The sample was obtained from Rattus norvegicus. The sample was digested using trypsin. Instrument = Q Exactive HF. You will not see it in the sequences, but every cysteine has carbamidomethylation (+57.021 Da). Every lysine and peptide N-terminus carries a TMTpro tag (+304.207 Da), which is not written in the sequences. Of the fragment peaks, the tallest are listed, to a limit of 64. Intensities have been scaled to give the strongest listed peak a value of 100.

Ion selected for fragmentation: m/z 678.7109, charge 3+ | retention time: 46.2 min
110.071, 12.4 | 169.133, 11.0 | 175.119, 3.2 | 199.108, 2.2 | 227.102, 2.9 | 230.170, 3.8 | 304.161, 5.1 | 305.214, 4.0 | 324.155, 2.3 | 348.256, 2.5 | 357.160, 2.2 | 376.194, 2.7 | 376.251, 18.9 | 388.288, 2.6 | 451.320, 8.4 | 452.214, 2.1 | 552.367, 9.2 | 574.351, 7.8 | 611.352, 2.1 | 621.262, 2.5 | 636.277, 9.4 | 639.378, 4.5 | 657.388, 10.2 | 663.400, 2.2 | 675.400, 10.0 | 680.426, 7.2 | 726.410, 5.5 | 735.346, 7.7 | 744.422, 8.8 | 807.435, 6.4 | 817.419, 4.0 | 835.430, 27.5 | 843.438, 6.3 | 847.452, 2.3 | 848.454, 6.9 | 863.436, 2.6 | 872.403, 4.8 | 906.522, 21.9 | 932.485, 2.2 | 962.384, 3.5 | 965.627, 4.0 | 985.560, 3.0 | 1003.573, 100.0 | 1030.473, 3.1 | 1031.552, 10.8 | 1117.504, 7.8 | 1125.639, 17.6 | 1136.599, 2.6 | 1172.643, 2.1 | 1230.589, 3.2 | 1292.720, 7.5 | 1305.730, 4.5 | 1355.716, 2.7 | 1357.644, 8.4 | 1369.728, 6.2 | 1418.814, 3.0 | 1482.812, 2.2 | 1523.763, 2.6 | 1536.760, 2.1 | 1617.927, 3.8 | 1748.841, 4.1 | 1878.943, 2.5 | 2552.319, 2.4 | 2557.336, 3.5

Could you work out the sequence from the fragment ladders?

The precursor at m/z 678.7109 with charge 3+ has a neutral mass of 2033.111 Da.

We read the y series from the C-terminus, starting from water plus a proton (19.018):
y1 451.320: +432.302 = K(+304.21)
y2 552.367: +101.047 = T
y3 680.426: +128.059 = Q
y5 906.522: +226.096 = possibly E + P
y6 1003.573: +97.051 = P
Spacing between the final y ion and MH+: 1030.55 = an unread stretch

b ladder, starting at 1.007 for a proton, read from the N-terminus:
b1 376.251: +375.244 = A with the terminal +304.21
b3 574.351: +198.100 = possibly P + T
b4 675.400: +101.049 = T
b5 835.430: +160.030 = C(+57.02)
b6 932.485: +97.055 = P
b7 1031.552: +99.067 = V

That gives A{198.100}TCPVP{226.096}QTK; these steps do not settle the rest.

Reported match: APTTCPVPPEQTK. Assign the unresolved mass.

The gap of 198.100 is PT, calculated 198.100.
The gap of 226.096 is PE, calculated 226.095.
The peptide's calculated mass is 2033.111 Da.

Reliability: very high, 99%
Fragment assignments: 199.108 is int. PT, 227.102 is int. PE, 305.214 is whole tag, 324.155 is int. PPE, 348.256 is a(1), 357.160 is int. CPV, 376.251 is b(1), 451.320 is y(1), 452.214 is int. PPEQ, 552.367 is y(2), 574.351 is b(3), 657.388 is b(4)-H2O, 663.400 is y(3)-NH3, 675.400 is b(4), 680.426 is y(3), 807.435 is a(5), 817.419 is b(5)-H2O, 835.430 is b(5), 906.522 is y(5), 932.485 is b(6), 985.560 is y(6)-H2O, 1003.573 is y(6), 1031.552 is b(7)
Likely interfering peptide: SADKDPM(ox)LLSGTHVMEGSGR [z=4] - 175.119 is y(1), 376.194 is y(4), 636.277 is y(6), 735.346 is y(7), 872.403 is y(8), 1030.473 is y(10), 1117.504 is y(11), 1125.639 is b(5), 1230.589 is y(12), 1369.728 is b(7), 1482.812 is b(8)